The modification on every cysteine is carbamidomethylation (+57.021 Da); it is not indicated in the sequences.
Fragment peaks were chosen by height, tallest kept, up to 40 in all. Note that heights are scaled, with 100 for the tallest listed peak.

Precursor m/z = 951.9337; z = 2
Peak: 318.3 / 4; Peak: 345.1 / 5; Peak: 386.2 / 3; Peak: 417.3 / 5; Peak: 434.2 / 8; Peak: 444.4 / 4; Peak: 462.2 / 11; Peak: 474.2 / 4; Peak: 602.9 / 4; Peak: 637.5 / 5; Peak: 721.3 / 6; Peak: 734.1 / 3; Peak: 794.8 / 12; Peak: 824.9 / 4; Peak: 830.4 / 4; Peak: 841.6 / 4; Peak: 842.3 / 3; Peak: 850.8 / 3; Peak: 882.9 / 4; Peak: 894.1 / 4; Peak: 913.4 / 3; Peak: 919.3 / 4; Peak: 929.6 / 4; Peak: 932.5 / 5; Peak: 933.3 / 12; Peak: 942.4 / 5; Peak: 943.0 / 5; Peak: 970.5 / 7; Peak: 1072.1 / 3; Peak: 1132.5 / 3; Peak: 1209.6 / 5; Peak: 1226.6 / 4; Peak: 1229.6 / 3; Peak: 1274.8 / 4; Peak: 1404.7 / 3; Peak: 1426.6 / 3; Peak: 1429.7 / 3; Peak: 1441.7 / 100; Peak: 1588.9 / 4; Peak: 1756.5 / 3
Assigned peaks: 1441.7 -> y12 | 933.3 -> b9 | 794.8 -> y13++ | 462.2 -> b5 | 434.2 -> a5 | 970.5 -> y8 | 721.3 -> y12++ | 637.5 -> y5 | 1209.6 -> b11 | 943.0 -> precursor-H2O++ | 830.4 -> y14++ | 841.6 -> y7 | 474.2 -> y4 | 444.4 -> b5-H2O | 1229.6 -> y10 | 1429.7 -> b13
Peptide call: SGVAFPDCVEFGYQQAK [very high]
Modified residues: only the fixed ones | Formula: C85H123N21O27S | Theoretical neutral mass: 1901.8618 Da | Precursor error: -4.7 ppm | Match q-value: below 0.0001 | Protein's organism: Prymnesium parvum | Order not shown by the fragments: S1-V3, P6-D7, C8-V9, Q14-K17

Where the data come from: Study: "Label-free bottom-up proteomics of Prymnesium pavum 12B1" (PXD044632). Sample from Prymnesium parvum. The protein sample was treated with trypsin for digestion. Fragmentation: CID; instrument: Orbitrap Fusion. Expect fragment mass errors of up to 0.5 m/z.